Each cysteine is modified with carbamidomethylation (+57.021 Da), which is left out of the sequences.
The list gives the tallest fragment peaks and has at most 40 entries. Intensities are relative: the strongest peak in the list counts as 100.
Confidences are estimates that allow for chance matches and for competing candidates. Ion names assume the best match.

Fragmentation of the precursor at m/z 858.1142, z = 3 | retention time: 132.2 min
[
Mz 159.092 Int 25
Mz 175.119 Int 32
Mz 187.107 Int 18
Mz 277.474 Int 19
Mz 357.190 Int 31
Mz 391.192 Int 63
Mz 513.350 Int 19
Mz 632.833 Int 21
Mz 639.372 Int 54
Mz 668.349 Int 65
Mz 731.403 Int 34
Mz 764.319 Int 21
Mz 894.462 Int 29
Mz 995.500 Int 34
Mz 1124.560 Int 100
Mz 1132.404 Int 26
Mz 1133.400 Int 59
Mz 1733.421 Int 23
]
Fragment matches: 175.119 y1 | 187.107 b2 | 391.192 y3 | 632.833 b12²⁺ | 668.349 b13²⁺ | 731.403 y6 | 894.462 y7 | 995.500 y8 | 1124.560 y9
Putative IDs: {"VSVGIHKEDIDAAIETYNLLSER": 0.90}
Modifications: none | Formula: C112H182N30O39 | Intensity explained: 59% | Cleavages seen: 9 of 22 | Protein's organism: Homo sapiens | Order not shown by the fragments: V1-S2, V3-A12, N18-L20, S21-E22

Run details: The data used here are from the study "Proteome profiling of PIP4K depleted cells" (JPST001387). Sample species: Homo sapiens. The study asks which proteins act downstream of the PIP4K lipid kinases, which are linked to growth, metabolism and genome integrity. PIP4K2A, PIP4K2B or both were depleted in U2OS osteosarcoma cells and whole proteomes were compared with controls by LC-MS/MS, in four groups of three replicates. Conditions of this sample: strain: U2OS; material: cells. Enzymatic digestion was performed using trypsin. Analysis was carried out on Q Exactive.